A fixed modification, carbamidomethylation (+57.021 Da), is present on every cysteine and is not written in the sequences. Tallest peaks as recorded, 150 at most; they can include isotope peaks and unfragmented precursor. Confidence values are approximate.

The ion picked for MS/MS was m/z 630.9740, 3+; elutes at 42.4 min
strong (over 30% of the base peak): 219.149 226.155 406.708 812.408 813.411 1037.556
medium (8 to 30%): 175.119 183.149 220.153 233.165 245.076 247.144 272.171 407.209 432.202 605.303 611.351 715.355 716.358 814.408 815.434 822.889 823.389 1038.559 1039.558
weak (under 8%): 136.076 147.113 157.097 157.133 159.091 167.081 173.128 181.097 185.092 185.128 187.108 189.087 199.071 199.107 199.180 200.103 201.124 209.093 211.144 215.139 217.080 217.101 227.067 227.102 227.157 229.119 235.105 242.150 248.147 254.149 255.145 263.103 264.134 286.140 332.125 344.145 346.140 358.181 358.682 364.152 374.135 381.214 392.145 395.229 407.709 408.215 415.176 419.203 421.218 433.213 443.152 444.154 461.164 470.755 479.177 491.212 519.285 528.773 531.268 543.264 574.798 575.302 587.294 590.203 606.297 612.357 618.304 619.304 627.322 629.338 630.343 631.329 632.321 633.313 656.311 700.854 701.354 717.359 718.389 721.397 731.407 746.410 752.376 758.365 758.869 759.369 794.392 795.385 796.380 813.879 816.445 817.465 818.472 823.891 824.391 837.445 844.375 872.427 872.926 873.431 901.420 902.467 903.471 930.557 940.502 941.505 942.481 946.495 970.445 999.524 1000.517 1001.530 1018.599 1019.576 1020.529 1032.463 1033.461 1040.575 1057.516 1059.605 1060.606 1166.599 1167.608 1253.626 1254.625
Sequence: FVEDFSEPKPPSVPCR, 99%
Elemental formula: C85H127N21O26S
Monoisotopic mass: 1889.8982 Da
Error: +1.0 ppm
Observed mass: 1889.900 Da
Residues whose order the peaks leave open: P14-C15
Labelled peaks: int PS-CO at 157.10 | int PS-H2O at 167.08 | y1 at 175.12 | int PS at 185.09 | int SV at 187.11 | int SE-CO at 189.09 | int SE-H2O at 199.07 | int EP-CO at 199.11 | int VE-CO at 201.12 | int EP-H2O at 209.09 | int SE at 217.08 | a2 at 219.15 | a2 13C at 220.15 | int PK at 226.16 | int ED-H2O at 227.07 | int EP at 227.10 | int PK 13C at 227.16 | int VE at 229.12 | int ED at 245.08 | b2 at 247.14 | b2 13C at 248.15 | int DF at 263.10 | int VED at 344.15 | int FSE-H2O at 346.14 | y6^2+ at 358.18 | y6^2+ 13C at 358.68 | int FSE at 364.15 | int EDF-H2O at 374.14 | int PPSV at 381.21 | int EDF at 392.15 | y7^2+ at 406.71 | y7^2+ 13C at 407.21 | y7^2+ 13C2 at 407.71 | y3-NH3 at 415.18 | y3 at 432.20 | y8^2+ at 470.76 | int EDFS at 479.18 | b4 at 491.21 | y9^2+ at 519.29 | y4 at 531.27 | y10-H2O^2+ at 574.80 | y10-H2O^2+ 13C at 575.30 | y5 at 618.30 | y5 13C at 619.30 | y11^2+ at 627.32 | y12^2+ at 700.85 | y12^2+ 13C at 701.35 | y6 at 715.36 | y6 13C at 716.36 | y6 13C2 at 717.36 | y13^2+ at 758.37 | y13^2+ 13C at 758.87 | y13^2+ 13C2 at 759.37 | y7-H2O at 794.39 | y7-NH3 at 795.39 | y7 at 812.41 | y7 13C at 813.41 | y14-H2O^2+ at 813.88 | y7 13C2 at 814.41 | y14^2+ at 822.89 | y14^2+ 13C at 823.39 | y14^2+ 13C2 at 823.89 | y14^2+ 13C3 at 824.39 | y15^2+ at 872.43 | y15^2+ 13C at 872.93 | y15^2+ 13C2 at 873.43 | y8 at 940.50 | y8 13C at 941.51 | y9-NH3 at 1020.53 | y9 at 1037.56 | y9 13C at 1038.56 | y9 13C2 at 1039.56 | y10 at 1166.60 | y10 13C at 1167.61 | y11 at 1253.63 | y11 13C at 1254.63

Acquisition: The analysed material came from Ovis aries. Recorded for this sample: strain: hair sheep. Cleavage enzyme: trypsin. The spectra were recorded on Q Exactive Plus.